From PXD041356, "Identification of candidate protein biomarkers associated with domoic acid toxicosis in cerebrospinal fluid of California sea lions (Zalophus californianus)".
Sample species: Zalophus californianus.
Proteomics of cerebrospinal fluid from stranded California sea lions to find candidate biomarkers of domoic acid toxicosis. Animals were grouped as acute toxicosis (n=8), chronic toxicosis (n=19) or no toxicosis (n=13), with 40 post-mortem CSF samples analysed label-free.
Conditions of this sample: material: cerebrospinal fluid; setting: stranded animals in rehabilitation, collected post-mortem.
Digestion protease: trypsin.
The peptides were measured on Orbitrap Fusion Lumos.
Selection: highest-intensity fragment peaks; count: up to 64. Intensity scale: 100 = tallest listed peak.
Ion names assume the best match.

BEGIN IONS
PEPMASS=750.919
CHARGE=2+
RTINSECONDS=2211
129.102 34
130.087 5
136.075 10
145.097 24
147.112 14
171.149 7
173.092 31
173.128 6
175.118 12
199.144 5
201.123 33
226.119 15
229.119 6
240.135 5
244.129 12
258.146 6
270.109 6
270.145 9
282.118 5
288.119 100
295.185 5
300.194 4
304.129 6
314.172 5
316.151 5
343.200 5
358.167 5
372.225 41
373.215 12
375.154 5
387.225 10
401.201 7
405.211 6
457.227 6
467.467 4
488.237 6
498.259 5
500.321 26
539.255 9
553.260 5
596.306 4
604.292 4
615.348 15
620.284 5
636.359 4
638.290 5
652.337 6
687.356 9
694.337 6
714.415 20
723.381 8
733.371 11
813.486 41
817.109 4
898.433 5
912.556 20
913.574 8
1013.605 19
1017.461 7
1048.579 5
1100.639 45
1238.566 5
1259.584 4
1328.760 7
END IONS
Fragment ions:
y1 +K: 147.112
y3 +PQ: 372.225
y4 +K: 500.321
y5 +D: 615.348
y6 +V: 714.415
y7 +V: 813.486
y8 +V: 912.556
y9 +T: 1013.605
y10 +S: 1100.639
y12 +DI: 1328.760
b2 +TA: 173.092
b3 +D: 288.119
b4 +I: 401.201
b5 +S: 488.237
y1-H2O: 129.102
y1-NH3: 130.087
y2-NH3: 258.146
b3-H2O: 270.109
a2: 145.097
internal-VV-CO: 171.149
internal-IS-CO: 173.128
internal-VV: 199.144
internal-IS: 201.123
internal-PQ: 226.119
internal-DI: 229.119
internal-DK: 244.129
internal-TVV: 300.194
internal-VVD: 314.172
internal-DIS: 316.151
internal-VDK: 343.200
internal-STVV: 387.225
Possible peptides:
1) TADISTVVVDKPQK (very high, 99%)
Modifications: none
Chemical formula: C65H113N17O23
Calculated mass: 1499.8195 Da
Share of listed intensity explained: 74%
Bond coverage: 11 of 13
Protein: Long-chain-fatty-acid--CoA ligase (ACSL6, A0A6J2E6D8)
Location: 217-230
Order taken from the database: T1-A2, P12-Q13